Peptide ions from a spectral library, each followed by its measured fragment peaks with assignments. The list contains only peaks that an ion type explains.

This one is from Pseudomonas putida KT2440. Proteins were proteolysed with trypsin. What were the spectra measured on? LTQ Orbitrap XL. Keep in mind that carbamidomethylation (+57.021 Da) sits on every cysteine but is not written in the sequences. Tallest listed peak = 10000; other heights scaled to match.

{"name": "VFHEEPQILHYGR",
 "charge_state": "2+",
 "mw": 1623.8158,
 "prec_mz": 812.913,
 "masses": [136.075, 175.119, 267.109, 384.202, 395.202, 396.147, 513.242, 532.258, 642.285, 689.846, 763.379, 983.542, 1112.580, 1241.629],
 "heights": [1711, 361, 1452, 3540, 367, 1377, 2240, 1492, 3383, 8500, 371, 10000, 4710, 4398],
 "label": ["immonium Y", "y1", "int(HE)", "b3", "y3", "int(HEE)", "b4", "y4", "b5", "y11++", "y12++", "y8", "y9", "y10"]}
Probability correct: 0.99